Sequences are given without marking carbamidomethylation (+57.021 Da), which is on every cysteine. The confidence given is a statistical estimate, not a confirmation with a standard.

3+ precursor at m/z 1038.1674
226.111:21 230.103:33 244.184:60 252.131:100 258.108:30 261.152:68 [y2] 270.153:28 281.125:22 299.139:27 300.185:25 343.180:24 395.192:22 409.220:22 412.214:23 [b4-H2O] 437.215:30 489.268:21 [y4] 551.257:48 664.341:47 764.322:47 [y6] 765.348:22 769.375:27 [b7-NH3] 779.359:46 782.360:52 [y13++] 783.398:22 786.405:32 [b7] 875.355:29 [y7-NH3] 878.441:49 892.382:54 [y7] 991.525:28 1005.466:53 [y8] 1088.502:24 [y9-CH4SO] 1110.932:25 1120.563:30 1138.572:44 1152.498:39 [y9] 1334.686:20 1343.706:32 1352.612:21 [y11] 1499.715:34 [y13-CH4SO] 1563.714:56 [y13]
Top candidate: QTLSVQELTSSLFDPNSLM(ox)IQCDDINK 90%
Modifications: oxidation on M19
Elemental formula: C131H214N34O49S2
Calculated mass: 3111.4740 Da
Precursor error: +2.0 ppm
Bond coverage: 9 of 26
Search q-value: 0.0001

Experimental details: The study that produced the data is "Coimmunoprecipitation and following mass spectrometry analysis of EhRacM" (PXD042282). Sample: Entamoeba histolytica HM-1:IMSS. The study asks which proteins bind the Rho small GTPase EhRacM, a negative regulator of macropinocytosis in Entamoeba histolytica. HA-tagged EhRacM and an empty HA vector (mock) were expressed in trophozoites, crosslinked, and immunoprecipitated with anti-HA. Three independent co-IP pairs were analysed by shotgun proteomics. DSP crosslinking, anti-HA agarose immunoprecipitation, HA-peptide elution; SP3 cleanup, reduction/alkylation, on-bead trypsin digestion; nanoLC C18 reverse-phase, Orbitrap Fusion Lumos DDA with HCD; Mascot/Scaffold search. Experimental condition: strain: HM-1:IMSS; material: trophozoites; genotype: empty vector (pEhEx-HA mock); treatment: DSP crosslinking; medium: BIS medium; extract: anti-HA co-immunoprecipitation eluate. Enzyme: trypsin. The mass spectrometer was Orbitrap Fusion Lumos.